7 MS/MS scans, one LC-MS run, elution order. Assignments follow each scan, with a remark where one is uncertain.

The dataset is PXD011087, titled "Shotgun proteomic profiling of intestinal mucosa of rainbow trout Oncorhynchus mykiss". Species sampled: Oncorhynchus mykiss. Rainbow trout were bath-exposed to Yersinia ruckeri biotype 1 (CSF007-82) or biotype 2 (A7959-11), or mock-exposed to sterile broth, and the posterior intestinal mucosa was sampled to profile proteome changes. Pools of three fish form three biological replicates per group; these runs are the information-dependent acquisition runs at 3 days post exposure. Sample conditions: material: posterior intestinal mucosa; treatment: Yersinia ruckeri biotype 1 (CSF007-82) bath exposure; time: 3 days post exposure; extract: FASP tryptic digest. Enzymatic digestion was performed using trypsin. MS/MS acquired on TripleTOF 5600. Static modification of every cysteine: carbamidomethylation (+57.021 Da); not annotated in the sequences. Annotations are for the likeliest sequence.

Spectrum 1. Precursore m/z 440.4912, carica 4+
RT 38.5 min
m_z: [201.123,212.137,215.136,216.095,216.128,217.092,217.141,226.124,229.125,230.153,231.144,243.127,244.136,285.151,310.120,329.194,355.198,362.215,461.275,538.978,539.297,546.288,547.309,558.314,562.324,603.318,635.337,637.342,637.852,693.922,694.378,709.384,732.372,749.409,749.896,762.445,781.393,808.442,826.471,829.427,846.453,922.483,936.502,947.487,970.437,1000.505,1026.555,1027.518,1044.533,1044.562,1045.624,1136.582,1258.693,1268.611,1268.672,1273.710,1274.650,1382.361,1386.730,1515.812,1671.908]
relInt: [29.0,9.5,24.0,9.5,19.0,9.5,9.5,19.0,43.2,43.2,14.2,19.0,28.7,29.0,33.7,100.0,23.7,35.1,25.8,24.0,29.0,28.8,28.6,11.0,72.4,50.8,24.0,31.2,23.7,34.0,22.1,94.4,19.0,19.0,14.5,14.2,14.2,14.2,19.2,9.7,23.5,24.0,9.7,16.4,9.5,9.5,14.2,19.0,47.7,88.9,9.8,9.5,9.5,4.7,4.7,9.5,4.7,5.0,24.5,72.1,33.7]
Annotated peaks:
m/z 230.153: y2-H2O+
m/z 231.144: y4++
m/z 355.198: y6++
m/z 461.275: y4+
m/z 562.324: y5+
m/z 637.342: y11++
m/z 709.384: y6+
m/z 749.409: y13-H2O++
m/z 749.896: y13-NH3++
m/z 829.427: y7-NH3+
m/z 846.453: y7+
m/z 947.487: y8+
m/z 1026.555: y9-H2O+
m/z 1027.518: y9-NH3+
m/z 1044.562: y9+
m/z 1273.710: y11+
m/z 1515.812: y13+
m/z 1671.908: y15+
Assignment: SGVELTKPTHFTVNTK, secure, 99%
Molecular formula: C78H127N21O25

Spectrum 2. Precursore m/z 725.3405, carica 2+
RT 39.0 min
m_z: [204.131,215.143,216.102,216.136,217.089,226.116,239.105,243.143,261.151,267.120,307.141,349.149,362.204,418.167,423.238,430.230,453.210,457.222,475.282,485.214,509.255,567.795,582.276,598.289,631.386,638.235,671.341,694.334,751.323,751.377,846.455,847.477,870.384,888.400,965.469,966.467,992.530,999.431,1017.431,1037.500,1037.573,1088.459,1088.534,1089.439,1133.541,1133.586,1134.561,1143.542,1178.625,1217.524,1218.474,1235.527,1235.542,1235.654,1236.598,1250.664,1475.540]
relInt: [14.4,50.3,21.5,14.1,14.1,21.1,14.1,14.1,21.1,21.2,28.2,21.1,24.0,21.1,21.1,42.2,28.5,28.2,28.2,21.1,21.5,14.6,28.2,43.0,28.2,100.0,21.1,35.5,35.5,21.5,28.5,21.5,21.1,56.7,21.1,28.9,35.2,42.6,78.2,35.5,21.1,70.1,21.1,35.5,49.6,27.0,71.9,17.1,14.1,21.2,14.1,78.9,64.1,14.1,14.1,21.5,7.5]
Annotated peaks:
m/z 215.143: b2+
m/z 307.141: y2+
m/z 362.204: b3+
m/z 418.167: y3-H2O+
m/z 453.210: HISD internal
m/z 485.214: FAEH internal
m/z 638.235: y5+
m/z 751.323: y6+
m/z 870.384: y7-H2O+
m/z 888.400: y7+
m/z 999.431: y8-H2O+
m/z 1017.431: y8+
m/z 1088.459: y9+
m/z 1143.542: b10+
m/z 1217.524: y10-H2O+
m/z 1235.542: y10+
Assignment: TIFAEHISDECK, favoured, 80%; TIFAEHLSDECK, outside chance, 20%

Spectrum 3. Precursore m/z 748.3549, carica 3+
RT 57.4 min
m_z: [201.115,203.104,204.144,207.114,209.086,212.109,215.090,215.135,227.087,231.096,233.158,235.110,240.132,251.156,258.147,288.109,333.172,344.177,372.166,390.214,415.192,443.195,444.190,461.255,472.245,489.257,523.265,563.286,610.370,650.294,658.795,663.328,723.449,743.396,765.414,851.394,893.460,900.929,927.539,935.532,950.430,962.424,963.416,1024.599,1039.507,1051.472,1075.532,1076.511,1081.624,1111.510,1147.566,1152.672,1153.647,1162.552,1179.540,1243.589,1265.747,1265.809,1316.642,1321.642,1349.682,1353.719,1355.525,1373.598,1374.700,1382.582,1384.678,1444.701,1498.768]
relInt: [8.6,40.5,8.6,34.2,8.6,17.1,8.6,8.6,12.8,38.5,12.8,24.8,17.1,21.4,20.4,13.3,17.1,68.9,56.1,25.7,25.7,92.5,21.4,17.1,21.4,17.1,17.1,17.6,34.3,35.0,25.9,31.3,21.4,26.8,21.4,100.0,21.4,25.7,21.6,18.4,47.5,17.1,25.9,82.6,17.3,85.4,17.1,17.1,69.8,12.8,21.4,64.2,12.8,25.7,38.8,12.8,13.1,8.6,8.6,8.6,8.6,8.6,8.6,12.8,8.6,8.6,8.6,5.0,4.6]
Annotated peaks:
m/z 390.214: y4+
m/z 415.192: a4+
m/z 443.195: b4+
m/z 650.294: y12-NH3++
m/z 658.795: y12++
m/z 663.328: y6+
m/z 851.394: y17++
m/z 900.929: y18++
m/z 950.430: y9+
m/z 1051.472: y10+
m/z 1179.540: y11+
m/z 1373.598: y13+
Assignment: (pyro)-QPYAVSGLAGHQTSAESWGTGR, probable, 90%
Molecular formula: C97H143N29O33

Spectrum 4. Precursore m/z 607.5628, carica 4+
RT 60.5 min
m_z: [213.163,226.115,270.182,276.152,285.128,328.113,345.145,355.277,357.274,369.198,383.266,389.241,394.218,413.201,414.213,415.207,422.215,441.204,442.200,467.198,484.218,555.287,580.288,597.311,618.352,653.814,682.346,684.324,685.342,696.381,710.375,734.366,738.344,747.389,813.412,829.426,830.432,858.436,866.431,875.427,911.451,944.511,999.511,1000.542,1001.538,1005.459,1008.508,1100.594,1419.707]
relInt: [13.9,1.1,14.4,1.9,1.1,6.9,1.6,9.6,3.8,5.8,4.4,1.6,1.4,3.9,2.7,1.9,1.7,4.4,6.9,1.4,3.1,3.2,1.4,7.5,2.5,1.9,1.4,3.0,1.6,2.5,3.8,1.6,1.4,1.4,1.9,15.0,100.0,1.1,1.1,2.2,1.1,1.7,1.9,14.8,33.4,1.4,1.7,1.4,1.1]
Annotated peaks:
m/z 369.198: y3+
m/z 394.218: a5+
m/z 422.215: b5+
m/z 467.198: y4-NH3+
m/z 484.218: y4+
m/z 580.288: b11++
m/z 597.311: y5+
m/z 653.814: b12++
m/z 696.381: y6+
m/z 710.375: b13++
m/z 747.389: b8+
m/z 866.431: b16++
m/z 875.427: b9+
m/z 1005.459: b10-NH3+
m/z 1008.508: y9+
m/z 1419.707: b13+
Assignment: GGVAHPDIQFHFLPSQVIDHGR, probable, 90%
Molecular formula: C110H163N33O30
Protein's organism: Oncorhynchus mykiss

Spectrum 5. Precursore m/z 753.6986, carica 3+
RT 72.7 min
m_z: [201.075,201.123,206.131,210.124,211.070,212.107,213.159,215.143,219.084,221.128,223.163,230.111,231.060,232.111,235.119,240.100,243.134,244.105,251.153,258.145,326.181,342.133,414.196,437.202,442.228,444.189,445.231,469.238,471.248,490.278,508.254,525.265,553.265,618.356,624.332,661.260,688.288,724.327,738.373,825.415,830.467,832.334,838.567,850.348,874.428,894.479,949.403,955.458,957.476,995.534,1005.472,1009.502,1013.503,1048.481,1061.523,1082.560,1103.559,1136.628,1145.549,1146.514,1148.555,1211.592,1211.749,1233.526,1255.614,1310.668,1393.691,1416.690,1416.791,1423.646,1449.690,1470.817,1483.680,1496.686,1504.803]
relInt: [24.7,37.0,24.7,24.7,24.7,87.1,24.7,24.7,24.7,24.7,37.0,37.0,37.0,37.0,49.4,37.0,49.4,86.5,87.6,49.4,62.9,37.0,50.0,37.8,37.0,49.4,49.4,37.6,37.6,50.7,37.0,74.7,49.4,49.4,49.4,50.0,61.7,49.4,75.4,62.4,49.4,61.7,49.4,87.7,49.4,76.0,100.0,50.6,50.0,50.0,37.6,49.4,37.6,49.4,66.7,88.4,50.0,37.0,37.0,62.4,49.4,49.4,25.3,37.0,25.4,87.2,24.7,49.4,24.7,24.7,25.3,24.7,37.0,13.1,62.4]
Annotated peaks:
m/z 244.105: b2+
m/z 258.145: y2-H2O+
m/z 444.189: b4+
m/z 490.278: y4+
m/z 832.334: b8-H2O+
m/z 850.348: b8+
m/z 894.479: y8+
m/z 949.403: b9+
m/z 995.534: y9+
m/z 1048.481: b10+
m/z 1082.560: y10+
m/z 1211.592: y11+
m/z 1310.668: y12+
Assignment: WGEAGADYVVESTGVFTTIEK, probable, 90%
Molecular formula: C102H151N23O35
Protein's organism: Oncorhynchus mykiss

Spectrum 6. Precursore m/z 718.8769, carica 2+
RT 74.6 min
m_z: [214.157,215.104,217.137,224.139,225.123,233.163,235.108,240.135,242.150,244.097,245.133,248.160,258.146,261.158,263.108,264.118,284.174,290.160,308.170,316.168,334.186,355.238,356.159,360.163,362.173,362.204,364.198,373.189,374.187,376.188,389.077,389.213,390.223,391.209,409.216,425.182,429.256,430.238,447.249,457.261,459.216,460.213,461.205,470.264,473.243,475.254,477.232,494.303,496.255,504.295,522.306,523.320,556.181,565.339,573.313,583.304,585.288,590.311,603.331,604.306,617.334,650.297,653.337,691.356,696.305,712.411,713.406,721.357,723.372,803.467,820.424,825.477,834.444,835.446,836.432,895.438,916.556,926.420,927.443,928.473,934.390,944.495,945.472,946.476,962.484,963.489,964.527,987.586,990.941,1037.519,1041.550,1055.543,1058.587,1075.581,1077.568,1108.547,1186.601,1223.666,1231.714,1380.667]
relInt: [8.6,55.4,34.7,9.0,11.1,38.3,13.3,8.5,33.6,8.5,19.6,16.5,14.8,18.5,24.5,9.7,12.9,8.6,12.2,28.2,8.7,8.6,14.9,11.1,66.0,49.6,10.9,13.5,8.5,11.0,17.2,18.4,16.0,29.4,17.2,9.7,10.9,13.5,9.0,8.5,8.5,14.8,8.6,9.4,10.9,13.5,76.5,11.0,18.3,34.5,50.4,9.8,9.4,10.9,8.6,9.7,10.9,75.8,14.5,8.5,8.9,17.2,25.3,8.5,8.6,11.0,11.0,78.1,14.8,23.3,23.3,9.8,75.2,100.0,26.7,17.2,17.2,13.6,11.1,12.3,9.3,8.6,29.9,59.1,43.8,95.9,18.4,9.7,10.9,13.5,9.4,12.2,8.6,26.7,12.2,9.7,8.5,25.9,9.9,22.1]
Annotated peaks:
m/z 215.104: b2+
m/z 258.146: y2-NH3+
m/z 362.173: b3+
m/z 362.204: y3+
m/z 373.189: QLM internal
m/z 376.188: DFL internal
m/z 409.216: y7-NH3++
m/z 459.216: y4-H2O+
m/z 460.213: y4-NH3+
m/z 473.243: y8-NH3++
m/z 475.254: b4+
m/z 477.232: y4+
m/z 590.311: y5+
m/z 721.357: y6+
m/z 834.444: y7+
m/z 944.495: y8-H2O+
m/z 945.472: y8-NH3+
m/z 962.484: y8+
m/z 1075.581: y9+
Assignment: VDFLQLMIDSQK, secure, 99%
Molecular formula: C64H105N15O20S

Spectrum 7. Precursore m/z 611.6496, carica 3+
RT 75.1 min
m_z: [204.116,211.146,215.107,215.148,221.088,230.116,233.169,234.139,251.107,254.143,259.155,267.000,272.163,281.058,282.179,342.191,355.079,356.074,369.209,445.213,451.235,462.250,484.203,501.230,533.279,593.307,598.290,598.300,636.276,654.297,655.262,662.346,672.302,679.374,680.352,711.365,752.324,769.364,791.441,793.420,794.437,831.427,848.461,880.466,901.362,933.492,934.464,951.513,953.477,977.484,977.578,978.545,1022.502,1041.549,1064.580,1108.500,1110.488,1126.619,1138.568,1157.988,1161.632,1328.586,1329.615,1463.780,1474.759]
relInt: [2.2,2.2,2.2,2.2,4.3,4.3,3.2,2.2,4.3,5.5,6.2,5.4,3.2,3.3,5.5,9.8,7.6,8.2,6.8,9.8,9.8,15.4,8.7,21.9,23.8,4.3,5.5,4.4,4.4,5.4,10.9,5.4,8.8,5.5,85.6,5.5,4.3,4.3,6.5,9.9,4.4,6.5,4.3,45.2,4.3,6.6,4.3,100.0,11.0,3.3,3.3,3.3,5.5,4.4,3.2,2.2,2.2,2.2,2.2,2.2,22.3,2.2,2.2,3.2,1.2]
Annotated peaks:
m/z 211.146: PI internal
m/z 282.179: PIA internal
m/z 445.213: y3-NH3+
m/z 462.250: y3+
m/z 501.230: PTSTN internal
m/z 533.279: y4+
m/z 654.297: b7-H2O+
m/z 655.262: b7-NH3+
m/z 662.346: y5-H2O+
m/z 672.302: b7+
m/z 680.352: y5+
m/z 752.324: b8-NH3+
m/z 793.420: y6+
m/z 831.427: y15++
m/z 880.466: y7+
m/z 933.492: y8-H2O+
m/z 934.464: y8-NH3+
m/z 951.513: y8+
m/z 953.477: b10+
m/z 1022.502: b11-H2O+
m/z 1064.580: y9+
m/z 1161.632: y10+
m/z 1463.780: y13+
Assignment: GNPTSTNPIASIFAWTR, secure, 99%
Molecular formula: C82H125N23O25